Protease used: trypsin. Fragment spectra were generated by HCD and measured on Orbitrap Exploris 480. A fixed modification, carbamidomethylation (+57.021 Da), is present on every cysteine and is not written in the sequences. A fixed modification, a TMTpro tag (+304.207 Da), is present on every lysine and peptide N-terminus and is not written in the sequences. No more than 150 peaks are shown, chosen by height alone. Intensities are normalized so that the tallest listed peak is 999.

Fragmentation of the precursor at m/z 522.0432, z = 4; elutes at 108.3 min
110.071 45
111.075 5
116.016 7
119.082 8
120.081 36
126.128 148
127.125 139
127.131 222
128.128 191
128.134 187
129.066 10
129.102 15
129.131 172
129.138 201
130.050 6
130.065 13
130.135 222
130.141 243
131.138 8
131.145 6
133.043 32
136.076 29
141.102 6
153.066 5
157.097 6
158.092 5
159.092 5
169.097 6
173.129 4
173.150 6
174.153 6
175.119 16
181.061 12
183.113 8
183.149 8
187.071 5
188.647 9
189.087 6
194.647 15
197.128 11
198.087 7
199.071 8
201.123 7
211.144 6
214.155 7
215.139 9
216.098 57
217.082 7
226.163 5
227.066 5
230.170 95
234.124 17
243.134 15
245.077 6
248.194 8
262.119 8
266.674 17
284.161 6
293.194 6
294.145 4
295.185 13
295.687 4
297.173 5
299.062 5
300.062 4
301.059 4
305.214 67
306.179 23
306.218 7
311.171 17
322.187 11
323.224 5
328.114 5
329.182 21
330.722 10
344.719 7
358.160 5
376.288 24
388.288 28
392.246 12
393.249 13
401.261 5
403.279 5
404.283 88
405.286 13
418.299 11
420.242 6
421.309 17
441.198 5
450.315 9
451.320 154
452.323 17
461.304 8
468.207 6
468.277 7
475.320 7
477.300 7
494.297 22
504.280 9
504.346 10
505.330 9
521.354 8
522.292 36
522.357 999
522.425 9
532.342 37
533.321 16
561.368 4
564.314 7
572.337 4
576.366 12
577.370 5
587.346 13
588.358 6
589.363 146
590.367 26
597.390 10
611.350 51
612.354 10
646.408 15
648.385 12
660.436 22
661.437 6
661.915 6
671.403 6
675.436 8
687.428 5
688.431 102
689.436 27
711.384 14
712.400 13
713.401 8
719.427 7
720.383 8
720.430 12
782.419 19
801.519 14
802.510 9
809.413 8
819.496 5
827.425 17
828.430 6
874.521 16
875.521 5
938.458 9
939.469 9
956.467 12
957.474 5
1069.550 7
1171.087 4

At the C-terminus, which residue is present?
That is lysine (K).

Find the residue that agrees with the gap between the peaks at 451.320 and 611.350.
Gap 160.030: cysteine (C) with carbamidomethylation, residue mass 160.031.

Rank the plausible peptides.
VQGVISQLEDTCK
How sure: 0.99

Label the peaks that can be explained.
- 451.320: y1
- 226.163: y1^2+
- 611.350: y2
- 306.179: y2^2+
- 712.400: y3
- 827.425: y4
- 956.467: y5
- 1069.550: y6
- 404.283: b1
- 532.342: b2
- 589.363: b3
- 688.431: b4
- 801.519: b5
- 809.413: y4-H2O
- 938.458: y5-H2O
- 572.337: b3-NH3
- 671.403: b4-NH3
- 376.288: a1
- 504.346: a2
- 561.368: a3
- 660.436: a4
- 311.171: internal ISQ-H2O
- 329.182: internal ISQ
- 358.160: internal LED
- 133.043: imm(C(cam))
- 305.214: tag ion
- 126.128: tag reporter
- 127.125: tag reporter
- 127.131: tag reporter
- 128.128: tag reporter
- 128.134: tag reporter
- 129.131: tag reporter
- 129.138: tag reporter
- 130.135: tag reporter
- 130.141: tag reporter
- 131.138: tag reporter
- 131.145: tag reporter
- 306.218: tag ion M+1
- 405.286: b1 M+1
- 452.323: y1 M+1
- 590.367: b3 M+1
- 612.354: y2 M+1
- 661.437: a4 M+1
- 689.436: b4 M+1
- 713.401: y3 M+1
- 828.430: y4 M+1
- 939.469: y5-H2O M+1
- 957.474: y5 M+1

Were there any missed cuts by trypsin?
No, none.

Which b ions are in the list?
b1, b2, b3, b4 and b5.